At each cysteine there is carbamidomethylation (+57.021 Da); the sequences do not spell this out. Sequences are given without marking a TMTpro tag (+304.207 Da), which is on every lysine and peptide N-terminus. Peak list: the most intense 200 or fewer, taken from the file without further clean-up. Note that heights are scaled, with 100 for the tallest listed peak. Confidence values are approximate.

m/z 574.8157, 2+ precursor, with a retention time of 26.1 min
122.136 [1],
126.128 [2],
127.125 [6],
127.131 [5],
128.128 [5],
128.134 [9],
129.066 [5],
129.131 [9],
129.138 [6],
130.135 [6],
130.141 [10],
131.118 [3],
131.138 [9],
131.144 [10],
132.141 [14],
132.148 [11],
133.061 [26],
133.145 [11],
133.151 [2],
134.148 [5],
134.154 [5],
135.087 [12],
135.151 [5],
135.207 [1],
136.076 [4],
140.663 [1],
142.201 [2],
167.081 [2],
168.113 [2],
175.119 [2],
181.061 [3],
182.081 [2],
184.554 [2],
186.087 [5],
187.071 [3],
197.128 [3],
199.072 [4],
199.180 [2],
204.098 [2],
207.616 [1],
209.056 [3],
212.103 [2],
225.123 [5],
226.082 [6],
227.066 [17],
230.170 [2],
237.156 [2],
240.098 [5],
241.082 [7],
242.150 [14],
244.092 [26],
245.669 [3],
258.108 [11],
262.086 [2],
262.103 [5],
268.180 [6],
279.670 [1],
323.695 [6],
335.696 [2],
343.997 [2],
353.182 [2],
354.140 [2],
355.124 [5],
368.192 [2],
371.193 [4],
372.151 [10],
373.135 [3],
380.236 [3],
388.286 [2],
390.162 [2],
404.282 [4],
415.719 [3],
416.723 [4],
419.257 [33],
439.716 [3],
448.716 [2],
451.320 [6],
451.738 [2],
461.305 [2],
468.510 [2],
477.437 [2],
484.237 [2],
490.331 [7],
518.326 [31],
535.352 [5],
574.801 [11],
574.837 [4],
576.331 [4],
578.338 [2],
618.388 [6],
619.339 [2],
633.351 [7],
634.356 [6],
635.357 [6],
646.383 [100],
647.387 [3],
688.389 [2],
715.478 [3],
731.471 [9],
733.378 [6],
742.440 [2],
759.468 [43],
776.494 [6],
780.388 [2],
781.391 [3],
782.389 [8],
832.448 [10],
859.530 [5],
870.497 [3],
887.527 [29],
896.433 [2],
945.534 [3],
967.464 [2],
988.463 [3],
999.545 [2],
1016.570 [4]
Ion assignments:
262.103: y2 +EN
390.162: y3 +Q
419.257: b1 +N
518.326: b2 +V
646.383: b3 +Q
759.468: b4 +L
887.527: b5 +Q
1016.570: b6 +E
244.092: y2-H2O
372.151: y3-H2O
373.135: y3-NH3
742.440: b4-NH3
870.497: b5-NH3
999.545: b6-NH3
490.331: a2
618.388: a3
731.471: a4
859.530: a5
240.098: internal QE-H2O
242.150: internal QL
258.108: internal QE
353.182: internal LQE-H2O
371.193: internal LQE
126.128: reporter ion
127.125: reporter ion
127.131: reporter ion
128.128: reporter ion
128.134: reporter ion
129.131: reporter ion
129.138: reporter ion
130.135: reporter ion
130.141: reporter ion
131.138: reporter ion
131.144: reporter ion
132.141: reporter ion
132.148: reporter ion
133.145: reporter ion
133.151: reporter ion
134.148: reporter ion
134.154: reporter ion
135.151: reporter ion
647.387: b3 M+1
Call: NVQLQEN
Probability: 99%
Alternative assignments: n/a
Modified residues: only the fixed ones; Mass error: +0.9 ppm; Matched intensity: 62%; Precursor neutral mass: 1147.617 Da

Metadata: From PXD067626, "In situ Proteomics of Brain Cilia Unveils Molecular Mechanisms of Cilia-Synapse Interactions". Taxon: Mus musculus. The sample: extract: streptavidin-enriched biotinylated proteins; fraction: fraction 2. The digestion used trypsin. Precursor fragmentation: HCD.